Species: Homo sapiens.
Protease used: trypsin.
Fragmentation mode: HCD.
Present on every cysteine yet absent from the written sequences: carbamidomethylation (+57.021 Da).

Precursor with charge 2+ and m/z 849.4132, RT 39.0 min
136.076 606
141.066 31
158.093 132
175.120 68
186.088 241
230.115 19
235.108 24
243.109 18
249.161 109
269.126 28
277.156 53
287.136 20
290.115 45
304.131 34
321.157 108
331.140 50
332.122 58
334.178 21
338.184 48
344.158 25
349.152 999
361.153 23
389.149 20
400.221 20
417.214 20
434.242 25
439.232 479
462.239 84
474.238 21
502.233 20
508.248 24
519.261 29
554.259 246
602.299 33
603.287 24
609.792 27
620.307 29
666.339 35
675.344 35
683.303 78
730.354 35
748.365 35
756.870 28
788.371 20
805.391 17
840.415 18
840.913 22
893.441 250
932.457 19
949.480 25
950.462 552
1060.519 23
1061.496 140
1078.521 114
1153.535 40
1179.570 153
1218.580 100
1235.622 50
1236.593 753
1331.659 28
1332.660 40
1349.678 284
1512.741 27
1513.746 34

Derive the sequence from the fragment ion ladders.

Precursor at m/z 849.4132 and 2+, hence neutral mass 1696.812 Da.

y ladder (C-terminus first), start = water + proton (19.018):
y1 175.120: +156.102 = R
y2 338.184: +163.064 = Y
y3 439.232: +101.048 = T
y4 554.259: +115.027 = possibly D
y5 683.303: +129.044 = E
y7 893.441: +210.138 = a gap that fits L/I + P (order open)
y8 950.462: +57.021 = G
y9 1078.521: +128.059 = Q
y10 1179.570: +101.049 = T
y11 1236.593: +57.023 = G
y12 1349.678: +113.085 = L/I
y13 1512.741: +163.063 = Y
Gap between the last y ion and the whole peptide (MH+): 185.08 = a gap that fits A + N, or G + Q (order open)

b series from the N-terminal end, starting value H+ (1.007):
b2 186.088: +185.081 = a gap that fits A + N, or G + Q (order open)
b3 349.152: +163.064 = Y
b4 462.239: +113.087 = L/I
b5 519.261: +57.022 = G
b6 620.307: +101.046 = T
b7 748.365: +128.058 = Q
b8 805.391: +57.026 = G

These singly charged ions give only part of the sequence: [185.081]YLGTQG[210.138]E[115.027]TYR. I and L are not distinguished.

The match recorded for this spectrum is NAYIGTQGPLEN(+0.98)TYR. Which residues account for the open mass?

The gap of 185.081 is NA, calculated 185.080.
The gap of 210.138 is PL, calculated 210.137.
The gap of 115.027 is N(+0.98), calculated 115.027.
The whole peptide comes to 1696.806 Da, against 1696.812 measured.

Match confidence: 0.99
Peaks accounted for: 349.152 = b(3), 1236.593 = y(11), 136.076 = immonium Y, 950.462 = y(8), 439.232 = y(3), 1349.678 = y(12), 893.441 = y(7), 554.259 = y(4), 186.088 = b(2), 1179.570 = y(10), 1061.496 = y(9)-17, 158.093 = a(2), 1078.521 = y(9), 249.161 = int YI-28, 321.157 = a(3), 1218.580 = y(11)-18, 462.239 = b(4), 683.303 = y(5), 175.120 = y(1), 332.122 = b(3)-17, 277.156 = int YI, 331.140 = b(3)-18, 338.184 = y(2), 1332.660 = y(12)-17, 730.354 = b(7)-18, 748.365 = b(7), 675.344 = y(12)(2+), 666.339 = y(12)-18(2+), 1513.746 = y(13)+i, 602.299 = b(6)-18, 519.261 = b(5), 620.307 = b(6), 269.126 = int GTQ-18, 1331.659 = y(12)-18, 756.870 = y(13)(2+), 1512.741 = y(13), 609.792 = y(11)-18(2+), 434.242 = a(4), 344.158 = int GTQG, 235.108 = int AY, 1060.519 = y(9)-18, 840.913 = parent-18(2+)+i, 334.178 = int YIG, 287.136 = int GTQ, 502.233 = b(5)-17, 400.221 = int IGTQ, 932.457 = y(8)-18, 230.115 = int TQ, 840.415 = parent-18(2+), 805.391 = b(8)